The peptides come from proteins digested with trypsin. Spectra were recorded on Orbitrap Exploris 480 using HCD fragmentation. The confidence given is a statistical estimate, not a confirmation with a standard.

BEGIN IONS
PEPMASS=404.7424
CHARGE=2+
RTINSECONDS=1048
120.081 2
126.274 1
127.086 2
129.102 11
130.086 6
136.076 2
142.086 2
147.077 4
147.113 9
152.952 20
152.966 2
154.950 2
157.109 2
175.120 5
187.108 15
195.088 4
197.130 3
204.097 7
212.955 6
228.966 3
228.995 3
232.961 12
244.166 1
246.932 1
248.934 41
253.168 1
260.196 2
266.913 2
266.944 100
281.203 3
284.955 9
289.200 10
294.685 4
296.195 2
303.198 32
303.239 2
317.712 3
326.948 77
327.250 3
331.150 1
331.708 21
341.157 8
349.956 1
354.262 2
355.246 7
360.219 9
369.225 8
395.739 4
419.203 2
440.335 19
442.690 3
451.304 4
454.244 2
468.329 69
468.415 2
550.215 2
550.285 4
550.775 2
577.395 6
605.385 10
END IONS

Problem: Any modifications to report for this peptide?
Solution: No, there is none to report.

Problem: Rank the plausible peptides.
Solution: RVVLHGGA
Confidence: 98%

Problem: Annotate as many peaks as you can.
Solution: 147.077: y2, 204.097: y3, 294.685: b5-NH3++, 303.198: b5++, 327.250: a3, 331.708: b6++, 341.157: y4, 355.246: b3, 360.219: b7++, 395.739: prec-H2O++, 440.335: a4, 451.304: b4-NH3, 454.244: y5, 468.329: b4, 577.395: a5, 605.385: b5

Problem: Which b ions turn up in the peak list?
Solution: b3, b4, b5, b6 and b7.